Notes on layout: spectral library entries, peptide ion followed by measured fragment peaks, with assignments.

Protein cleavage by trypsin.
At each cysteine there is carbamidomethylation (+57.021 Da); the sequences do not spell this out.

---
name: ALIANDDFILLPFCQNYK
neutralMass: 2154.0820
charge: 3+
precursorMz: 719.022
peaks:
- [86.09, 234]
- [86.10, 121]
- [87.04, 43]
- [157.12, 66]
- [185.12, 43]
- [199.18, 43]
- [217.12, 80]
- [245.11, 43]
- [289.10, 43]
- [298.20, 66]
- [298.21, 44, "b(3)"]
- [299.11, 48]
- [332.18, 51]
- [345.10, 43, "int(NDD)"]
- [378.12, 43]
- [403.13, 64]
- [405.14, 96]
- [416.14, 48, "int(ANDD)"]
- [422.17, 43]
- [424.21, 43, "y(3)"]
- [533.21, 43, "int(PFCQ)"]
- [534.23, 51]
- [535.27, 59, "y(8)^2+"]
- [552.27, 50, "y(4)"]
- [560.31, 39]
- [613.25, 44]
- [631.24, 43]
- [647.25, 55]
- [676.29, 40]
- [677.28, 83]
- [712.29, 86]
- [712.31, 60, "y(5)"]
- [712.34, 43]
- [713.31, 102]
- [746.35, 51]
- [772.34, 48]
- [782.33, 44]
- [789.36, 82]
- [810.30, 43]
- [830.49, 60]
- [832.41, 64]
- [843.38, 91, "b(8)-NH3"]
- [857.44, 39]
- [859.35, 53]
- [859.37, 59, "y(6)"]
- [860.37, 151]
- [860.42, 128, "b(8)"]
- [902.47, 64]
- [928.47, 55]
- [938.43, 59]
- [956.38, 196]
- [956.41, 375]
- [956.41, 275]
- [956.43, 1000, "y(7)"]
- [956.47, 169, "b(9)-NH3"]
- [956.49, 44]
- [958.41, 64]
- [973.48, 167, "b(9)"]
- [1069.52, 187, "y(8)"]
- [1070.49, 67]
- [1086.57, 102, "b(10)"]
- [1182.58, 59, "y(9)"]
- [1183.61, 50]
- [1295.69, 43, "y(10)"]
Match confidence: 99%